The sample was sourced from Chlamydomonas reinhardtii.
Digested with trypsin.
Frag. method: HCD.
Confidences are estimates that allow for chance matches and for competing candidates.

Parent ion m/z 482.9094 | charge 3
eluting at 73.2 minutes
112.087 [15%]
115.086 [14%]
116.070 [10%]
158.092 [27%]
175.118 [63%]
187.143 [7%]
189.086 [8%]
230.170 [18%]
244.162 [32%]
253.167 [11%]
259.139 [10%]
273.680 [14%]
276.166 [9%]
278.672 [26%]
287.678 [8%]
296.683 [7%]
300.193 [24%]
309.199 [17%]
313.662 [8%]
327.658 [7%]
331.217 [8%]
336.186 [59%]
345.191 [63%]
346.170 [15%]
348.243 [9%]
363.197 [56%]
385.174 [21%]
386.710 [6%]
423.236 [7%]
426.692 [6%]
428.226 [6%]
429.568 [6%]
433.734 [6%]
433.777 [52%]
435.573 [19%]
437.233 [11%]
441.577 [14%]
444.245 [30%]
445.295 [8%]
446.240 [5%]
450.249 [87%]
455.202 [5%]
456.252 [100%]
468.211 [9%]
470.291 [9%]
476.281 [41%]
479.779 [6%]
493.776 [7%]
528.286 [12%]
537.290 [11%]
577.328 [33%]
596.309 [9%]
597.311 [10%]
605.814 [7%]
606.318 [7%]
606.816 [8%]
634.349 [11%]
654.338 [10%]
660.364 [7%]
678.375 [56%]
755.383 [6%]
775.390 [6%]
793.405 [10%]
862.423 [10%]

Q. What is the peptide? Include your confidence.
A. [+229.1629]-TRS[+79.9663]DTTISTR, 99%

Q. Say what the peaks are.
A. 112.087 [imm(R-NH3)], 158.092 [y1-NH3], 175.118 [y1], 189.086 [internal ST], 230.170 [whole tag], 244.162 [b2²⁺], 259.139 [y2-NH3], 276.166 [y2], 278.672 [b3-H3PO4²⁺], 327.658 [b3²⁺], 331.217 [b1], 336.186 [b4-H3PO4²⁺], 346.170 [y3-NH3], 363.197 [y3], 385.174 [b4²⁺], 386.710 [b5-H3PO4²⁺], 426.692 [b5-H2O²⁺], 437.233 [b6-H3PO4²⁺], 450.249 [precursor-H3PO4³⁺], 470.291 [b2-NH3], 476.281 [y4], 493.776 [b7-H3PO4²⁺], 537.290 [b8-H3PO4²⁺], 577.328 [y5], 660.364 [y6-H2O], 678.375 [y6], 775.390 [y7-H2O], 793.405 [y7], 862.423 [y8-H3PO4]

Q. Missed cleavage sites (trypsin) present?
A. The chain stayed uncut after R2, which makes 1.

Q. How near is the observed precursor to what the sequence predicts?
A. The theoretical m/z is 482.9099, which gives an error of -1.0 ppm.

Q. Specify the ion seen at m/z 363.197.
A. The signal at m/z 363.197 corresponds to y3, namely the last 3 residues (STR), charge 1+.